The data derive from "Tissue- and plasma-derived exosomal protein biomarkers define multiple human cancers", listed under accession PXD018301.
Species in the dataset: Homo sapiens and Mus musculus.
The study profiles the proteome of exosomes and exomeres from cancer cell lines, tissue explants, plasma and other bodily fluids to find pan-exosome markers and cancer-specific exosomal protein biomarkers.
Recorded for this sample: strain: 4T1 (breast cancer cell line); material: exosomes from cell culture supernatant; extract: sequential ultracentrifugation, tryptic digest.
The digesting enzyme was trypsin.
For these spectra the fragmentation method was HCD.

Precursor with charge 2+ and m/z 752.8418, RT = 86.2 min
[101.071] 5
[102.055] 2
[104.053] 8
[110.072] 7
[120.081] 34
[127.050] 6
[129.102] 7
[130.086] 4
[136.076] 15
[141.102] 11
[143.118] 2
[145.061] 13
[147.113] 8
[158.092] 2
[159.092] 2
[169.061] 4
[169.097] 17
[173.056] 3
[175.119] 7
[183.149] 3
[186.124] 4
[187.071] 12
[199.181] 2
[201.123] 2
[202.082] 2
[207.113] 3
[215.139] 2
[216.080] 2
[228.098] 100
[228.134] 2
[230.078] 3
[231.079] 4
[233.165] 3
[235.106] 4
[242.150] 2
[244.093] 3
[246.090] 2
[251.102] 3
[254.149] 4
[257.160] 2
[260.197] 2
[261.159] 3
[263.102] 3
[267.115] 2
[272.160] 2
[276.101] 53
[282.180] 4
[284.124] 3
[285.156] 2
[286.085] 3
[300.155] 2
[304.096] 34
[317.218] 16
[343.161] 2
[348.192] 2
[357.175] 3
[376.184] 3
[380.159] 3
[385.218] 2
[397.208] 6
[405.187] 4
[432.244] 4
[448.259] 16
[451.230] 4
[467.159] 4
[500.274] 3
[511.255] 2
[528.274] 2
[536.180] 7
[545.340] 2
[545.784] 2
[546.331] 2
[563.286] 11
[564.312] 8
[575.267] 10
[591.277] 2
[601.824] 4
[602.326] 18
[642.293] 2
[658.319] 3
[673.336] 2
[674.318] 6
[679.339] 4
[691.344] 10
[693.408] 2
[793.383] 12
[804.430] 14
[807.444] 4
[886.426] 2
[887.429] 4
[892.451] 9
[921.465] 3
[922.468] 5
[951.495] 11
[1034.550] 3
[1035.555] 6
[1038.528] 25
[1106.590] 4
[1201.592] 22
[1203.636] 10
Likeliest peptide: (cam)-DMYSFLQDMGLK (55%); else D(cam)MYSFLQDMGLK (25%); else DM(cam)YSFLQDMGLK (10%)
The fragments leave the site open.
Protein's organism: Bos taurus
Measured neutral mass: 1503.669 Da
Ion assignments, taking the likeliest candidate: y1+ at 147.11 | y2+ at 260.20 | y3+ at 317.22 | y4+ at 448.26 | y5+ at 563.29 | y6+ at 691.34 | y7+ at 804.43 | y8+ at 951.50 | y9+ at 1038.53 | y10+ at 1201.59 | b1+ at 173.06 | b2+ at 304.10 | b3+ at 467.16 | y1-H2O+ at 129.10 | y1-NH3+ at 130.09 | y6-H2O+ at 673.34 | y6-NH3+ at 674.32 | y9-NH3++ at 511.26 | b2-H2O+ at 286.09 | b4-H2O+ at 536.18 | a1+ at 145.06 | a2+ at 276.10 | int SF-CO at 207.11 | int FL-CO at 233.17 | int SF at 235.11 | int LQ at 242.15 | int QD at 244.09 | int YS at 251.10 | int FL at 261.16 | int SFL at 348.19 | int LQD at 357.18 | imm(Q) at 101.07 | imm(M) at 104.05 | imm(F) at 120.08 | imm(Y) at 136.08